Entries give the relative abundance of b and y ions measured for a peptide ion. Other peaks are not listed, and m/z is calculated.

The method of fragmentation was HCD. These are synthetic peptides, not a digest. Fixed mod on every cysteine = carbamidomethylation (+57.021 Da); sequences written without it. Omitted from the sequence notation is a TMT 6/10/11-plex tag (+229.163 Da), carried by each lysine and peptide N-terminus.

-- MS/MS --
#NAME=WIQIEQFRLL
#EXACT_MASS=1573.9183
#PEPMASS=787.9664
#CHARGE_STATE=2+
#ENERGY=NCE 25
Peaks
245.186; 10.0% y2+
416.250; 89.0% b1+
529.334; 60.0% b2+
657.392; 34.0% b3+
665.877; 100.0% b8++
676.414; 51.0% y5+
722.419; 60.0% b9++
770.476; 41.0% b4+
805.457; 25.0% y6+
899.519; 52.0% b5+
918.541; 19.0% y7+
1027.577; 16.0% b6+
1046.599; 46.0% y8+
1159.683; 42.0% y9+

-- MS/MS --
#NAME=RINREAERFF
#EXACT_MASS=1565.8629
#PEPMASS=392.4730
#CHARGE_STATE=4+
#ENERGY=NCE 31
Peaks
166.086; 62.4% y1+
193.639; 16.5% b1++
257.171; 27.1% b4+++
300.186; 29.4% b5+++
313.155; 18.8% y2+
366.879; 28.2% b7+++
385.253; 16.5% b4++
386.271; 8.2% b1+
418.912; 17.7% b8+++
449.775; 12.9% b5++
469.256; 37.6% y3+
534.765; 15.3% y8++
549.815; 43.5% b7++
591.307; 12.9% y9++
598.298; 100.0% y4+
669.336; 74.1% y5+
798.378; 22.4% y6+

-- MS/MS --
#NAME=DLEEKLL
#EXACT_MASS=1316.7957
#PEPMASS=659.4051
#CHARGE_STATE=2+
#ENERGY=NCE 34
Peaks
245.186; 1.0% y2+
345.197; 100.0% b1+
458.281; 29.0% b2+
487.310; 3.0% y6++
537.316; 93.0% b5++
587.324; 44.0% b3+
593.858; 88.0% b6++
602.444; 28.0% y3+
716.366; 29.0% b4+
731.486; 22.0% y4+
860.529; 15.0% y5+
973.613; 22.0% y6+